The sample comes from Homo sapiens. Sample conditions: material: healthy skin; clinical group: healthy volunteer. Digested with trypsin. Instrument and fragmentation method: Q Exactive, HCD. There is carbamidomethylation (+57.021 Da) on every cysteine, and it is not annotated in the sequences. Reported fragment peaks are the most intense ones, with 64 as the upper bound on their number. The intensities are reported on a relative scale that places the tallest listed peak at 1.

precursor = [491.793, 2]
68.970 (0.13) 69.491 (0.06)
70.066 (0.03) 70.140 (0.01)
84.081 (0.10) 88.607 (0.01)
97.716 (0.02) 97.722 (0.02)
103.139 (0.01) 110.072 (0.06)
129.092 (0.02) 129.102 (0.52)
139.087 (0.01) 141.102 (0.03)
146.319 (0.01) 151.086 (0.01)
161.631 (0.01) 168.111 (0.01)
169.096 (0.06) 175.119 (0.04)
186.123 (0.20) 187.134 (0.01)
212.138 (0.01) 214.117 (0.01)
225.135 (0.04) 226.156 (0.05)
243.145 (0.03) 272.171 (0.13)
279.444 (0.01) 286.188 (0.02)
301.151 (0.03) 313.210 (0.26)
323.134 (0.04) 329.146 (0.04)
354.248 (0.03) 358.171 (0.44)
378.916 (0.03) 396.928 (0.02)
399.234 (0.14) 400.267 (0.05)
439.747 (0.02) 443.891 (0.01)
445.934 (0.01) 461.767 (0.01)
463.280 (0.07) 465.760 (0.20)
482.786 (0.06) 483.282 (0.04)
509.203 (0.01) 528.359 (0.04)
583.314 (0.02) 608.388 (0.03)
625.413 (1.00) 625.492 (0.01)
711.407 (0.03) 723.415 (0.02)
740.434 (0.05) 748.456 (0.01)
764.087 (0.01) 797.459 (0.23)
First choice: GKGDPKKPR (confidence 99%)
Mods: none | Formula: C42H75N15O12 | Share of listed intensity explained: 69% | Bond coverage: 8 of 8 | Measured neutral mass: 981.571 Da | Order taken from the database: none
Fragment assignments:
68.970 (0.13)(?) 69.491 (0.06)(?)
70.066 (0.03)(imm. P) 70.140 (0.01)(?)
84.081 (0.10)(imm. K-NH3) 88.607 (0.01)(?)
97.716 (0.02)(?) 97.722 (0.02)(?)
103.139 (0.01)(?) 110.072 (0.06)(?)
129.092 (0.02)(?) 129.102 (0.52)(?)
139.087 (0.01)(?) 141.102 (0.03)(?)
146.319 (0.01)(?) 151.086 (0.01)(?)
161.631 (0.01)(?) 168.111 (0.01)(b_2-H2O)
169.096 (0.06)(b_2-NH3) 175.119 (0.04)(y_1)
186.123 (0.20)(b_2) 187.134 (0.01)(?)
212.138 (0.01)(?) 214.117 (0.01)(?)
225.135 (0.04)(b_3-H2O) 226.156 (0.05)(int. PK)
243.145 (0.03)(b_3) 272.171 (0.13)(y_2)
279.444 (0.01)(?) 286.188 (0.02)(?)
301.151 (0.03)(int. KGD) 313.210 (0.26)(y_5(2+))
323.134 (0.04)(?) 329.146 (0.04)(?)
354.248 (0.03)(int. PKK) 358.171 (0.44)(b_4)
378.916 (0.03)(?) 396.928 (0.02)(?)
399.234 (0.14)(y_7(2+)) 400.267 (0.05)(y_3)
439.747 (0.02)(?) 443.891 (0.01)(?)
445.934 (0.01)(?) 461.767 (0.01)(?)
463.280 (0.07)(y_8(2+)) 465.760 (0.20)(?)
482.786 (0.06)(precursor-H2O(2+)) 483.282 (0.04)(precursor-NH3(2+))
509.203 (0.01)(?) 528.359 (0.04)(y_4)
583.314 (0.02)(b_6) 608.388 (0.03)(y_5-NH3)
625.413 (1.00)(y_5) 625.492 (0.01)(?)
711.407 (0.03)(b_7) 723.415 (0.02)(y_6-NH3)
740.434 (0.05)(y_6) 748.456 (0.01)(?)
764.087 (0.01)(?) 797.459 (0.23)(y_7)